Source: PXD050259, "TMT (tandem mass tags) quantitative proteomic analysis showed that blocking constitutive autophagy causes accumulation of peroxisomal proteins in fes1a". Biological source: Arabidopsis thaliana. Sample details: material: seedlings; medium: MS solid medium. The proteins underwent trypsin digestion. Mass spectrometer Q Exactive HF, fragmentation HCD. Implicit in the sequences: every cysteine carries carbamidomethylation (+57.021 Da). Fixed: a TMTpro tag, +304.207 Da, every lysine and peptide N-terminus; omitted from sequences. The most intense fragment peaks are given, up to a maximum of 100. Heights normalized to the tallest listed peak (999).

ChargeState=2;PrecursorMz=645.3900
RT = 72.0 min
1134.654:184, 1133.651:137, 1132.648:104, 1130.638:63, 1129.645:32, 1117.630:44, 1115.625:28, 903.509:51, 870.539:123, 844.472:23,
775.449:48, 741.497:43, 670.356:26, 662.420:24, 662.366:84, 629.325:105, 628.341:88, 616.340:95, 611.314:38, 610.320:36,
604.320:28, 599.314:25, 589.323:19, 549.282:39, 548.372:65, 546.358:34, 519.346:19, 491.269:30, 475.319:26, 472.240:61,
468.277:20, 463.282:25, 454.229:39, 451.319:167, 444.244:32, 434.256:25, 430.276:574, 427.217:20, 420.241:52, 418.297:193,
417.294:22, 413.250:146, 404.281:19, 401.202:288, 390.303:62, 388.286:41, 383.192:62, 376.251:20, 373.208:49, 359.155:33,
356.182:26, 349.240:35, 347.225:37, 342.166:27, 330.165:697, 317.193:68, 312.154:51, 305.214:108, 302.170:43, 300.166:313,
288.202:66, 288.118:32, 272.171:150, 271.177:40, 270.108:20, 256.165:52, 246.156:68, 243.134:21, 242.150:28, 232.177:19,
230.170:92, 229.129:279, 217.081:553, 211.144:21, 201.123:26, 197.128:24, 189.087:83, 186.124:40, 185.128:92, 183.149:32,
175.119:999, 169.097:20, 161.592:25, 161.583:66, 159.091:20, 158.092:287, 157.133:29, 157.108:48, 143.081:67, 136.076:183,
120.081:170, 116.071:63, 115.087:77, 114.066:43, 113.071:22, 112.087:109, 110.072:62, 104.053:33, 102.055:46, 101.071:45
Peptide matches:
* DELLQVIR | 99%
Modifications: only the fixed ones
Elemental formula: C51[13C]7H101N13[15N]2O17
Precursor mass error: -1.6 ppm
Explained intensity: 24%
Precursor neutral mass: 1288.765 Da
Order not fixed by the main ion series: none
Peak annotations:
* 101.071 = immonium Q
* 102.055 = immonium E
* 112.087 = immonium R-NH3
* 157.108 = y1-H2O
* 158.092 = y1-NH3
* 175.119 = y1
* 271.177 = y2-NH3
* 288.202 = y2
* 305.214 = cleaved tag
* 420.241 = b1
* 549.282 = b2
* 662.366 = b3
* 741.497 = y6
* 775.449 = b4
* 870.539 = y7
* 903.509 = b5